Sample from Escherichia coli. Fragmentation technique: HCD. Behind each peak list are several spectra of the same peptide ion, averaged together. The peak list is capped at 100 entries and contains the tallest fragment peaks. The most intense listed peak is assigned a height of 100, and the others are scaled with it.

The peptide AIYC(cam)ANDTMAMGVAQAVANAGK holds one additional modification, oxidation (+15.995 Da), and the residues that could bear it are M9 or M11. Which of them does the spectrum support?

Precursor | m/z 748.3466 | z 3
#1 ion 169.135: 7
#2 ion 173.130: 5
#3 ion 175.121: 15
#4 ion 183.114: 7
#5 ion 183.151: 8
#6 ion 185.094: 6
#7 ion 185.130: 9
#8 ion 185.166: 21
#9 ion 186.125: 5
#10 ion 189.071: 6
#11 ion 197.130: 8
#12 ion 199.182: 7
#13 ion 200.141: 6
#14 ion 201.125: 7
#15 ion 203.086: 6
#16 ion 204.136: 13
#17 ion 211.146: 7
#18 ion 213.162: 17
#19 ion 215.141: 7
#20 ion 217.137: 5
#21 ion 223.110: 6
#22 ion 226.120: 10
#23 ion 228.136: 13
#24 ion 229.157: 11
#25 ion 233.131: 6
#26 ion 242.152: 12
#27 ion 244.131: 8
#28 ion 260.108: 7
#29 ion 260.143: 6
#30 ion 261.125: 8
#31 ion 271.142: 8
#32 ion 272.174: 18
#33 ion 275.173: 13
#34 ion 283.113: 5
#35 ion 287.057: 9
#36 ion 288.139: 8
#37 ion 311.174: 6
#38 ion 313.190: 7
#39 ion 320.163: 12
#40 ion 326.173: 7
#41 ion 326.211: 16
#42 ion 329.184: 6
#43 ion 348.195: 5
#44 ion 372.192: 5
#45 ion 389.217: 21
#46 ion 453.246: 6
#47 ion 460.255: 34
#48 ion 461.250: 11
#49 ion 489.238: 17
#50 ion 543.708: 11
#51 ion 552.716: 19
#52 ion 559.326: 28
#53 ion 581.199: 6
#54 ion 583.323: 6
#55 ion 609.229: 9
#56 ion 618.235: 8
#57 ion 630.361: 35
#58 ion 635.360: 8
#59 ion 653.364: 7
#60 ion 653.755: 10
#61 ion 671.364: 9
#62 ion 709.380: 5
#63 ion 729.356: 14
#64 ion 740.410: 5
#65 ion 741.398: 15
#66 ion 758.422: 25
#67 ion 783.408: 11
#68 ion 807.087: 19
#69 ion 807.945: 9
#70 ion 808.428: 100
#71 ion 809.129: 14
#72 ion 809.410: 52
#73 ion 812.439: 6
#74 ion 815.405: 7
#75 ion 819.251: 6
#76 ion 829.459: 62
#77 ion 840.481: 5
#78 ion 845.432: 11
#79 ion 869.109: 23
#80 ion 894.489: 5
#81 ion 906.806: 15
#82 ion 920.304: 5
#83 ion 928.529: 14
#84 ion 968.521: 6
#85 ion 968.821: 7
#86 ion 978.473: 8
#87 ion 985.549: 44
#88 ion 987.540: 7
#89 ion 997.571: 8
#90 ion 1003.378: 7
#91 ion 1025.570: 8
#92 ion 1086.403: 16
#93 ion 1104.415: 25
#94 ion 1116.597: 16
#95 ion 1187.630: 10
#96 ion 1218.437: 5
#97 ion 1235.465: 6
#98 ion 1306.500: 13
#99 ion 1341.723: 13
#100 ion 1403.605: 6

Answer: M9 (AIYC(cam)ANDTM(ox)AMGVAQAVANAGK). Agreement with y12+ at 1116.597 and y13+ at 1187.630 is found for M9 but not for M11.

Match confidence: secure, 98%
Identified fragments: b2+ at 185.130 | y2-H2O+ at 186.125 | y2+ at 204.136 | GVA internal at 228.136 | AVA internal at 242.152 | AMG internal at 260.108 | AQA internal at 271.142 | y3+ at 275.173 | MGV internal at 288.139 | b3+ at 348.195 | y4-NH3+ at 372.192 | y4+ at 389.217 | y5+ at 460.255 | y6+ at 559.326 | y7+ at 630.361 | y8-NH3+ at 741.398 | y8+ at 758.422 | y9-NH3+ at 812.439 | y9+ at 829.459 | y10+ at 928.529 | y11-NH3+ at 968.521 | y11+ at 985.549 | y12+ at 1116.597 | y13+ at 1187.630